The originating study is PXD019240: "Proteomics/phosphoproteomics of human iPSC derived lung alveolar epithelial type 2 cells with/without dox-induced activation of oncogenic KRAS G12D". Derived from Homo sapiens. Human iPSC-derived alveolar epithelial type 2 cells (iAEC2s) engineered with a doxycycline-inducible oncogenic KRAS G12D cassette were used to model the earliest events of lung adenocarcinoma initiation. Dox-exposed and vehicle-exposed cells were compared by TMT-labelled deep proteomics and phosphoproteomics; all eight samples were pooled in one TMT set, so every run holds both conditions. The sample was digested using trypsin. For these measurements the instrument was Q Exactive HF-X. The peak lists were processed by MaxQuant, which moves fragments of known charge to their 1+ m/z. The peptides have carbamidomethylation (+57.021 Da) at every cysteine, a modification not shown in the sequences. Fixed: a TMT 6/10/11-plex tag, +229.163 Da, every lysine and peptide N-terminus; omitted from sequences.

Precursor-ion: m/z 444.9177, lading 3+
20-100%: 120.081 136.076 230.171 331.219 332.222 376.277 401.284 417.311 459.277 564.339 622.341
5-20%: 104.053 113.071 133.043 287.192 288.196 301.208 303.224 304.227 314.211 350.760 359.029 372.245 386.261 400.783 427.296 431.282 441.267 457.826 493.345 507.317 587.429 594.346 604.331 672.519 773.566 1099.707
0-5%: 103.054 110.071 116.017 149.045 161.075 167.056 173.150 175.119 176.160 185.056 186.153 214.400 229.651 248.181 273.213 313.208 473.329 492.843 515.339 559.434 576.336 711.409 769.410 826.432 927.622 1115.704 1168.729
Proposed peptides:
* AASYFGMK, probability 0.99
PTMs: only the fixed ones
Calculated monoisotopic mass: 1331.7313 Da
Protein's organism: Homo sapiens
Precursor neutral mass: 1331.731 Da
Order not fixed by the main ion series: none
Fragment ions:
immonium F	120.081
intact tag	230.171
b3	459.277
y1	376.277
y3	564.339
immonium Y	136.076
b4	622.341
a4	594.346
b2	372.245
b3-H2O	441.267
y2	507.317
b1	301.208
a3	431.282
immonium M	104.053
b4-H2O	604.331
a1	273.213
b6	826.432
y4	711.409
b5	769.410